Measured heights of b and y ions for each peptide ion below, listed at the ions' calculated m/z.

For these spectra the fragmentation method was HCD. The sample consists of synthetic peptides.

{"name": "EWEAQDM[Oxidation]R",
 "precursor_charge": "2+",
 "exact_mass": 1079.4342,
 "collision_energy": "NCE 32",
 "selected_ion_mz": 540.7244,
 "mz": [175.119, 283.124, 316.129, 318.642, 322.154, 383.163, 437.181, 445.172, 476.203, 565.240, 636.277, 765.320, 951.399],
 "height": [11, 4, 15, 4, 51, 1, 43, 4, 2, 54, 100, 72, 1],
 "label": ["y1", "y4++", "b2", "y5++", "y2", "y6++", "y3", "b3", "y7++", "y4", "y5", "y6", "y7"]}

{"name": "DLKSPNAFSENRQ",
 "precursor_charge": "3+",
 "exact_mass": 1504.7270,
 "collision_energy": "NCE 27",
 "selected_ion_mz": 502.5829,
 "mz": [147.076, 229.118, 271.153, 273.635, 303.178, 317.151, 328.174, 357.213, 363.693, 390.685, 417.220, 437.227, 444.245, 480.743, 531.752, 541.298, 546.263, 575.268, 633.295, 639.315, 655.341, 680.336, 695.857, 726.378, 780.363, 851.401, 873.446, 960.479, 965.444, 1062.496],
 "height": [4, 8, 1, 1, 2, 10, 9, 2, 13, 11, 18, 2, 4, 2, 1, 2, 23, 1, 100, 14, 18, 1, 1, 38, 17, 4, 2, 1, 1, 1],
 "label": ["y1", "b2", "b5++", "y4++", "y2", "y5++", "b6++", "b3", "b7++", "y6++", "y3", "b8++", "b4", "b9++", "y9++", "b5", "y4", "y10++", "y5", "y11++", "b6", "b12++", "y12++", "b7", "y6", "y7", "b8", "b9", "y8", "y9"]}

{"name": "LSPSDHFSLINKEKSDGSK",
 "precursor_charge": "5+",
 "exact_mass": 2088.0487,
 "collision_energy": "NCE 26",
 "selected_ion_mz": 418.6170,
 "mz": [147.113, 201.123, 291.166, 375.685, 392.685, 406.894, 439.733, 484.928, 490.253, 492.743, 493.225, 496.754, 530.614, 553.296, 568.957, 597.967, 609.838, 621.320, 630.318, 653.354, 726.888, 750.363, 784.362, 992.501],
 "height": [84, 56, 25, 6, 5, 4, 13, 18, 9, 5, 19, 31, 27, 43, 12, 100, 24, 21, 33, 63, 14, 15, 8, 6],
 "label": ["y1", "b2", "y3", "y7++", "b7++", "y11+++", "y8++", "y13+++", "b13+++", "b9++", "y5", "y9++", "y14+++", "y10++", "y15+++", "y16+++", "y11++", "y6", "y17+++", "y12++", "y13++", "y7", "b7", "y9"]}

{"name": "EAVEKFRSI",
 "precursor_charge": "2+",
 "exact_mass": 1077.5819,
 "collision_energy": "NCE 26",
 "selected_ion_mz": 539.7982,
 "mz": [132.102, 201.087, 219.134, 300.155, 325.703, 375.235, 390.224, 429.198, 430.735, 439.758, 474.251, 475.277, 522.303, 557.293, 650.398, 704.361, 779.441, 860.462, 878.509, 947.495, 949.547],
 "height": [1, 53, 4, 24, 7, 17, 17, 14, 16, 99, 43, 64, 87, 3, 74, 4, 100, 3, 34, 2, 3],
 "label": ["y1", "b2", "y2", "b3", "y5++", "y3", "y6++", "b4", "b7++", "y7++", "b8++", "y8++", "y4", "b5", "y5", "b6", "y6", "b7", "y7", "b8", "y8"]}

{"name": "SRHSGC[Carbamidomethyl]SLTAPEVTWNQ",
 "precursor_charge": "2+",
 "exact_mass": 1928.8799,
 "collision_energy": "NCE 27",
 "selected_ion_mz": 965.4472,
 "mz": [147.076, 261.119, 447.199, 548.246, 642.294, 691.828, 742.352, 835.391, 873.410, 885.400, 892.413, 944.447, 986.447, 1057.484, 1283.580, 1382.648, 1483.696],
 "height": [6, 39, 9, 24, 7, 7, 32, 21, 61, 24, 52, 10, 29, 100, 7, 31, 20],
 "label": ["y1", "y2", "y3", "y4", "b12++", "b13++", "b14++", "b15++", "y7", "b8", "b16++", "y8", "b9", "b10", "b12", "b13", "b14"]}

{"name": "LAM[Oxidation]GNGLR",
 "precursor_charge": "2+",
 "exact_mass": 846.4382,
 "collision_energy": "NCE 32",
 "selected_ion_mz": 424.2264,
 "mz": [175.119, 185.128, 288.203, 332.164, 332.166, 345.224, 367.684, 459.267, 516.289, 663.324, 734.361],
 "height": [19, 31, 3, 16, 16, 11, 6, 9, 100, 49, 29],
 "label": ["y1", "b2", "y2", "b3", "y6++", "y3", "y7++", "y4", "y5", "y6", "y7"]}

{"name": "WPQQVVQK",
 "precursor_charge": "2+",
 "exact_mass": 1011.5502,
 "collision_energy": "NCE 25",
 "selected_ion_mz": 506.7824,
 "mz": [147.113, 275.171, 284.139, 365.216, 374.240, 412.198, 413.743, 473.308, 540.257, 601.367, 639.325, 729.425, 738.393, 826.478, 866.452],
 "height": [14, 11, 10, 9, 11, 3, 100, 10, 3, 26, 7, 29, 12, 79, 9],
 "label": ["y1", "y2", "b2", "y6++", "y3", "b3", "y7++", "y4", "b4", "y5", "b5", "y6", "b6", "y7", "b7"]}